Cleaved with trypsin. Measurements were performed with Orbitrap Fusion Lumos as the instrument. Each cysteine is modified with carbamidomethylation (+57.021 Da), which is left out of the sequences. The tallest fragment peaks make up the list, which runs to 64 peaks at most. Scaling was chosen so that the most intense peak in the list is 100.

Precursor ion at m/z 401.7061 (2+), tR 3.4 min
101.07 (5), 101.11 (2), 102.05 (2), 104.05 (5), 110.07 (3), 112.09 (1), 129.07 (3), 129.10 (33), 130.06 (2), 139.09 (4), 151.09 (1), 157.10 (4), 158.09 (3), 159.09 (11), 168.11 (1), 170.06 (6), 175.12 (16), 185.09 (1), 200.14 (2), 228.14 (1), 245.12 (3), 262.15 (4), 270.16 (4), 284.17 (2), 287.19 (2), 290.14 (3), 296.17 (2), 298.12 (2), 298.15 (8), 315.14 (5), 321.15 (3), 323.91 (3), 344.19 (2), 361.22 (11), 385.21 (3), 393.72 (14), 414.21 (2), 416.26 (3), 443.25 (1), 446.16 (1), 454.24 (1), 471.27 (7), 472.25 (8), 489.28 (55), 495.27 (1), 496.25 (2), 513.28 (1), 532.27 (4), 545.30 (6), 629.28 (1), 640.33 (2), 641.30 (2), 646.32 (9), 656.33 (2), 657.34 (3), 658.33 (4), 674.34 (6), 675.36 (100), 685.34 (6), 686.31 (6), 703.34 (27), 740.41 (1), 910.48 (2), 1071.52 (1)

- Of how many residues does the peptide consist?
  Its length is 7 residues.

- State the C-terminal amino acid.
  Arginine [R].

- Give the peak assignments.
  175.12 y1 +R, 290.14 y2 +D, 532.27 y4 +EI, 646.32 y5 +N, 703.34 y6 +G, 157.10 b2 +VG, 158.09 y1-NH3, 315.14 y5-NH3++, 686.31 y6-NH3, 139.09 b2-H2O, 129.10 a2, 102.05 imm E, 112.09 imm R-NH3

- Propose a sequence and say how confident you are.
  VGNEIDR
Assignment confidence: very likely

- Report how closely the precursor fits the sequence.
  The theoretical m/z is 401.7063, which gives an error of -0.5 ppm.

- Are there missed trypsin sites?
  Missed cleavages: none.

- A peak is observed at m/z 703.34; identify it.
  m/z 703.34 corresponds to y6, i.e. the last 6 residues (GNEIDR), charge 1+.